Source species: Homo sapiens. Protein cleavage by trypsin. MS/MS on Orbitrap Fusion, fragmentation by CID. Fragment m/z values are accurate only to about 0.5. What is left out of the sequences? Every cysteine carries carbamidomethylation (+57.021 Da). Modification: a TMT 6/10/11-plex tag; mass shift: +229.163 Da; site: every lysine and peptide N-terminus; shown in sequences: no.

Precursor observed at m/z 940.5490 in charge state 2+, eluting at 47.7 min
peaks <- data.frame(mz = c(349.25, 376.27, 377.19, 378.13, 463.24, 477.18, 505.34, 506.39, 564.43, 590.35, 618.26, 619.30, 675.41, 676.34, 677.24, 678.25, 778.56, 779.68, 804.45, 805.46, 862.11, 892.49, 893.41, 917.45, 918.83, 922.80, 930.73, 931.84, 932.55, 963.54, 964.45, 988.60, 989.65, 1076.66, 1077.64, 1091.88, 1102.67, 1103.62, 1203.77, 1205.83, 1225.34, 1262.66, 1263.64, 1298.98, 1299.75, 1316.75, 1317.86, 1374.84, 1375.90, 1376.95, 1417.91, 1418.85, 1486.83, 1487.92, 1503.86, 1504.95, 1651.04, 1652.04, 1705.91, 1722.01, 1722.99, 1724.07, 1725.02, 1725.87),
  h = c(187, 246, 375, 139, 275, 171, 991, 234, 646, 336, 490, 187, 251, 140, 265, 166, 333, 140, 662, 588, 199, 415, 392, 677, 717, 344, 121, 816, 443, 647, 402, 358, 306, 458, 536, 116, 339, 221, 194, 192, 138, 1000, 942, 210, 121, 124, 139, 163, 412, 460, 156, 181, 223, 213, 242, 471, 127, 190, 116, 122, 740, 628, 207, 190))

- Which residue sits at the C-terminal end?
  Lysine (K)

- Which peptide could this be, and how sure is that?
    FQIGELANTLTSK (secure)

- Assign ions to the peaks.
  y1 376.27 | y2 463.24 | y3 564.43 | y4 677.24 | y5 778.56 | y6 892.49 | y7 963.54 | y8 1076.66 | y9 1205.83 | y10 1262.66 | y11 1375.90 | y12 1503.86 | b1 377.19 | b2 505.34 | b3 618.26 | b4 675.41 | b5 804.45 | b6 917.45 | b7 988.60 | b8 1102.67 | b9 1203.77 | b10 1316.75 | b11 1417.91 | b12 1504.95 | a1 349.25 | a2 477.18 | a3 590.35 | b12-18 or y12-17 1486.83 | prec-18^2 931.84 | b2 isotope 506.39 | b3 isotope 619.30 | b4 isotope 676.34 | y5 isotope 779.68 | y7 isotope 964.45 | b8 isotope 1103.62 | y10 isotope 1263.64

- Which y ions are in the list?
  y1, y2, y3, y4, y5, y6, y7, y8, y9, y10, y11 and y12.

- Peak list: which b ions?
  b1, b2, b3, b4, b5, b6, b7, b8, b9, b10, b11 and b12.